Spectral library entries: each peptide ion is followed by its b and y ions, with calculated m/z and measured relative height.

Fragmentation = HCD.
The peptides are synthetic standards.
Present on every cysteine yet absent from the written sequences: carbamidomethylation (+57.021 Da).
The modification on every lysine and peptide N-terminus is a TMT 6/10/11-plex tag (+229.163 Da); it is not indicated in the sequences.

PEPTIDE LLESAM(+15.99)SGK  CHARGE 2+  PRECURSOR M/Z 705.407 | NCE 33
343.254 : 999 b1
376.276 : 969 y1
433.297 : 430 y2
456.338 : 719 b2
520.329 : 390 y3
585.381 : 709 b3
667.365 : 120 y4
672.413 : 420 b4
743.450 : 230 b5
825.434 : 270 y6
890.485 : 360 b6
954.476 : 180 y7
1067.560 : 270 y8

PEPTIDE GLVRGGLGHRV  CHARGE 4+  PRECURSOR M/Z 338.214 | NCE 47
118.086 : 10 y1
206.127 : 230 y3^2
234.638 : 20 y4^2
274.187 : 430 y2
287.192 : 979 b1
328.226 : 460 b4^2
356.737 : 130 b5^2
385.248 : 60 b6^2
400.276 : 999 b2
411.246 : 140 y3
426.252 : 20 y8^2
468.268 : 160 y4
499.344 : 360 b3
581.352 : 10 y5

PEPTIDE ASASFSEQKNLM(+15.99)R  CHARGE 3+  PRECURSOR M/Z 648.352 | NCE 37
175.119 : 870 y1
301.207 : 451 b1
388.239 : 258 b2
459.276 : 290 b3
517.803 : 97 y6^2
546.308 : 677 b4
693.377 : 451 b5
697.888 : 548 b9^2
754.909 : 999 b10^2
780.409 : 290 b6
811.451 : 483 b11^2
821.925 : 64 y12^2
884.969 : 129 b12^2
909.452 : 387 b7
1037.510 : 129 b8

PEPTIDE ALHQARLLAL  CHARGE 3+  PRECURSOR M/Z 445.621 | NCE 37
132.102 : 320 y1
203.139 : 110 y2
276.179 : 100 b3^2
301.207 : 579 b1
340.208 : 160 b4^2
375.727 : 70 b5^2
414.291 : 999 b2
453.777 : 689 b6^2
461.285 : 10 y8^2
510.319 : 330 b7^2
551.350 : 210 b3
566.861 : 330 b8^2
585.408 : 50 y5
602.380 : 90 b9^2
656.445 : 210 y6
679.409 : 20 b4
750.446 : 10 b5
784.504 : 220 y7
921.563 : 10 y8
1019.631 : 10 b7

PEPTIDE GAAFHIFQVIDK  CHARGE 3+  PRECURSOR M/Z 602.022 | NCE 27
357.200 : 859 b5^2
376.276 : 210 y1
413.742 : 529 b6^2
487.276 : 380 b7^2
491.303 : 370 y2
551.306 : 919 b8^2
576.334 : 210 b4
600.840 : 999 b9^2
604.387 : 809 y3
657.382 : 310 b10^2
703.455 : 529 y4
826.477 : 160 b6
831.514 : 210 y5
978.582 : 360 y6

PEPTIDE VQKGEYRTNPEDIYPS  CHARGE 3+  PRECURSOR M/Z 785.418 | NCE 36
203.103 : 999 y2
329.239 : 39 b1
366.166 : 91 y3
457.297 : 13 b2
500.813 : 39 b5^2
660.395 : 13 b7^2
767.941 : 39 b9^2
880.988 : 26 b11^2
938.502 : 727 b12^2
995.044 : 143 b13^2
1000.619 : 13 b5
1076.576 : 65 b14^2

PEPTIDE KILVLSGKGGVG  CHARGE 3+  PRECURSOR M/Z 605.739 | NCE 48
175.108 : 30 y2
294.218 : 999 b1^2
350.760 : 939 b2^2
407.302 : 879 b3^2
456.836 : 220 b4^2
513.378 : 50 b5^2
556.894 : 20 b6^2
585.405 : 10 b7^2
587.428 : 290 b1
646.409 : 40 y5
700.512 : 140 b2
703.430 : 80 y6
790.462 : 130 y7
813.596 : 140 b3
903.546 : 70 y8
912.665 : 80 b4
1002.615 : 30 y9
1025.749 : 30 b5
1115.699 : 20 y10